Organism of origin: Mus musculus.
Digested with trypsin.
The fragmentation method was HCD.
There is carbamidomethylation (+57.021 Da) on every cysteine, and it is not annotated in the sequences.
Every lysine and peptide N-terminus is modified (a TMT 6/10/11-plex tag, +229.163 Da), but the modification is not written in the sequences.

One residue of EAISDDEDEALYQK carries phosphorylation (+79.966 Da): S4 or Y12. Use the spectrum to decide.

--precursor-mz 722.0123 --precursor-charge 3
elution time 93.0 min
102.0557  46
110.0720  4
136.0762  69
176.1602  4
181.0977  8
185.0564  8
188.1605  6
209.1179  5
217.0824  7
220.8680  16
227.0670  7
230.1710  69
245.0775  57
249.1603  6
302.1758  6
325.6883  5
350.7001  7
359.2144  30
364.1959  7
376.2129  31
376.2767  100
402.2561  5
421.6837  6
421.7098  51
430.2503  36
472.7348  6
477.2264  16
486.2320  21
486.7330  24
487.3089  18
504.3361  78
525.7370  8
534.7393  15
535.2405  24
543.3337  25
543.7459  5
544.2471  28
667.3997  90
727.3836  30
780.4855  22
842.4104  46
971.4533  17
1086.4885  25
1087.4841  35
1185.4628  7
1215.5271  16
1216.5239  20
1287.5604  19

A fit to y_3 at 667.3997 and y_4 at 780.4855 is obtained with S4 and not with Y12. The modification sits at S4, so the peptide is EAIS(ph)DDEDEALYQK.

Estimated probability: 0.99
Peak identities: 102.06 imm E; 136.08 imm Y; 217.08 internal-DE-CO; 227.07 internal-DE-H2O; 230.17 whole tag; 245.08 internal-DE; 325.69 y_3-NH3^2+; 359.21 b_1; 376.28 y_1; 402.26 a_2; 430.25 b_2; 487.31 y_2-NH3; 504.34 y_2; 543.33 b_3; 667.40 y_3; 727.38 b_5-H3PO4; 780.49 y_4; 842.41 b_6-H3PO4; 971.45 b_7-H3PO4; 1086.49 b_8-H3PO4; 1215.53 b_9-H3PO4; 1216.52 b_9-H3PO4 iso1